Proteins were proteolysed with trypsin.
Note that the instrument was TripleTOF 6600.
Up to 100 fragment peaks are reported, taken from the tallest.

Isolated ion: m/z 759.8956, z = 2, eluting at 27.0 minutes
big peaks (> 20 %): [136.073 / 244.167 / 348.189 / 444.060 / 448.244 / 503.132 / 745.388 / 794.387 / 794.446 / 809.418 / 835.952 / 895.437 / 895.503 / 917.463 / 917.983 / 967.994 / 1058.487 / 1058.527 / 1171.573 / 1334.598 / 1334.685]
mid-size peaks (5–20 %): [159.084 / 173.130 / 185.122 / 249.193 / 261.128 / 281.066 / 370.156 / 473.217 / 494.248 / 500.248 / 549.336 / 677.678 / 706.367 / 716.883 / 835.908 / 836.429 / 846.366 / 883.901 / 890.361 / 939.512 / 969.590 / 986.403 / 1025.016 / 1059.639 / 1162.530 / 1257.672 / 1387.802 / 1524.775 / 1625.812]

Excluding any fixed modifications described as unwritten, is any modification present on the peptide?
No, nothing to report.

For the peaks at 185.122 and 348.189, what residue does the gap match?
gap=163.067; residue=tyrosine (Y); residue mass=163.063

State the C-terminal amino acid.
K = lysine.

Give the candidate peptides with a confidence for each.
IAYLYTSGTTGFPK
Probability correct: 99%

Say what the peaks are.
136.07 [immonium Y]; 185.12 [b2]; 244.17 [y2]; 348.19 [b3]; 448.24 [y4]; 794.39 [y8]; 895.44 [y9]; 1058.53 [y10]; 1171.57 [y11]; 1334.69 [y12]

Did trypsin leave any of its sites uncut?
Zero missed sites.

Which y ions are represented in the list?
y2, y4, y8, y9, y10, y11 and y12.

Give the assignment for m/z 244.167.
The peak at m/z 244.167 is y2: the last 2 residues (PK), charge 1+.

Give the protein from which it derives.
Long-chain-fatty-acid--CoA ligase (T265_10168, A0A075A2C0), residues 253 to 266 (other genes whose proteins hold it: 1).